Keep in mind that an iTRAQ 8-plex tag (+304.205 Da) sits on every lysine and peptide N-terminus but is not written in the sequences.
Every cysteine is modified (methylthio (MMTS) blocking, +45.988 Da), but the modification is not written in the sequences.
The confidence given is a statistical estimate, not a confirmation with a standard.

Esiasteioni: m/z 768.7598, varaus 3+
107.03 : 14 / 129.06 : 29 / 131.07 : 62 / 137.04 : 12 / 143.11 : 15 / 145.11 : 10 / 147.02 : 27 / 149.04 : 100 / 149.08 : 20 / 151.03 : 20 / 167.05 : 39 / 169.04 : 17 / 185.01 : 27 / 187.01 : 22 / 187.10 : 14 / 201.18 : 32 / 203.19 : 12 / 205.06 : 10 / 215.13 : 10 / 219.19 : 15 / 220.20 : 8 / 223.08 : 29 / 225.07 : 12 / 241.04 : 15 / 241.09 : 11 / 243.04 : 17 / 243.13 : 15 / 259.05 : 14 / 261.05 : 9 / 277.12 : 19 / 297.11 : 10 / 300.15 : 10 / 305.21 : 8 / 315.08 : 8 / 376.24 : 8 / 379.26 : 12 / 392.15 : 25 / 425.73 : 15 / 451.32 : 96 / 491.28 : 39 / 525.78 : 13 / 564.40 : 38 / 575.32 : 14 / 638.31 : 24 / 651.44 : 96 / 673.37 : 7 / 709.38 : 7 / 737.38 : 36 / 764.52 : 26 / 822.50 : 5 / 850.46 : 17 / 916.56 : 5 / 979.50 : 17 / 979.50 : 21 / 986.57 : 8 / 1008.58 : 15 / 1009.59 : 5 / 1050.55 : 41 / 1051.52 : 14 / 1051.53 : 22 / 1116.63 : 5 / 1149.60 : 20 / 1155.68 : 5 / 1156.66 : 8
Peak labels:
451.32: y1 +K
564.40: y2 +L
651.44: y3 +S
764.52: y4 +L
1008.58: y6 +ED
491.28: b2 +AD
638.31: b3 +M(+15.99)
737.38: b4 +V
850.46: b5 +I
979.50: b6 +E
1050.55: b7 +A
1149.60: b8 +V
709.38: a4
300.15: internal-EAV
392.15: internal-FED
305.21: intact tag
Call: ADM(+15.99)VIEAVFEDLSLK
Confidence: 0.99
Modifications: oxidation on M3 | Formula: C89[13C]14H170N22[15N]2O32S | Mass error: +1.4 ppm | Explained intensity: 38% | Bond coverage: 12 of 14 | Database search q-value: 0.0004 | From protein: Trifunctional enzyme subunit alpha, mitochondrial (HADHA, P40939) | Organism: Homo sapiens | Precursor neutral mass: 2303.258 Da

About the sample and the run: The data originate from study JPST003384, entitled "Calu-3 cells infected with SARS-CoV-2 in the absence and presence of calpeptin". The analysed material came from Homo sapiens. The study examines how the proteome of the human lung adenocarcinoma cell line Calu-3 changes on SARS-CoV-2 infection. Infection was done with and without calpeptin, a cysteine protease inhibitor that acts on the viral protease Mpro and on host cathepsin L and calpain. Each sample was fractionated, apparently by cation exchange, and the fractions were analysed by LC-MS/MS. Conditions of this sample: strain: Calu-3; material: cells. Enzyme: trypsin. Analysis was carried out on TripleTOF 5600.